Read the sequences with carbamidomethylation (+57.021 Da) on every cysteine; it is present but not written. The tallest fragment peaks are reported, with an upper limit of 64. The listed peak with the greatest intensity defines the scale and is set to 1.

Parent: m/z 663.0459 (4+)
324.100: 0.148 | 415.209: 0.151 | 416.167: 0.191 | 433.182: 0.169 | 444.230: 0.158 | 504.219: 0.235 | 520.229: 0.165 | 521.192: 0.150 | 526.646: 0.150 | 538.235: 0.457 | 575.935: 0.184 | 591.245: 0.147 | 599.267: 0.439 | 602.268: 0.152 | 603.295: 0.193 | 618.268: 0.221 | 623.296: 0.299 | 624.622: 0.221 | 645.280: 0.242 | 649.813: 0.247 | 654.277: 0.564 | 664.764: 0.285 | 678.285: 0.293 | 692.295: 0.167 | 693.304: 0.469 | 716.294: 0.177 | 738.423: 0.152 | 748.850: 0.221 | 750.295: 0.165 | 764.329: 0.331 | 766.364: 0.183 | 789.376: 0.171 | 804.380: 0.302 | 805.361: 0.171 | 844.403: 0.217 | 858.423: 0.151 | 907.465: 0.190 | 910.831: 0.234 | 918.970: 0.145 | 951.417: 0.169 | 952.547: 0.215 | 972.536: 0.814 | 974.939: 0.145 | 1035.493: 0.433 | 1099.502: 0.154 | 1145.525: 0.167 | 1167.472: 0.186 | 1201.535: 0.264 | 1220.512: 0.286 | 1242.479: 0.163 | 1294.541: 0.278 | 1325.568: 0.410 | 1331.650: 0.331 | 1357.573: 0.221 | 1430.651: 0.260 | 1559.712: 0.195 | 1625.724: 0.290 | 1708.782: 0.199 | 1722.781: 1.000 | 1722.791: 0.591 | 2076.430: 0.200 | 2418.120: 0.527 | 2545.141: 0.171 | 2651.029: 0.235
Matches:
#1 YCLTPEYPELGEPAHNHHAHNY | 90%
PTMs: only the fixed ones
Calculated mass: 2648.1503 Da
Error: +1.6 ppm
Intensity explained: 22%
Cleavages seen: 10 of 21
Protein match: Calponin-1 (CNN1, P51911)
Location: 272-293
Neutral mass: 2648.154 Da
Termini: one end was not made by the enzyme
Interpreted peaks: y(15) 1722.781 | b(4) 538.235 | y(10)++ 599.267 | b(6) 764.329 | y(14) 1625.724 | y(4) 504.219 | y(13)++ 748.850 | y(3) 433.182 | y(12)++ 692.295 | b(4)-H2O 520.229 | b(2) 324.100

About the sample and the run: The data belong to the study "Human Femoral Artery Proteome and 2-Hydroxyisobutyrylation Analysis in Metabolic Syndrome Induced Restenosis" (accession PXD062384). organism=Homo sapiens. Cleavage enzyme: trypsin. The experiment used timsTOF Pro as its mass spectrometer. Multiply charged fragments may be listed at their singly charged m/z, since the data were charge-deconvoluted.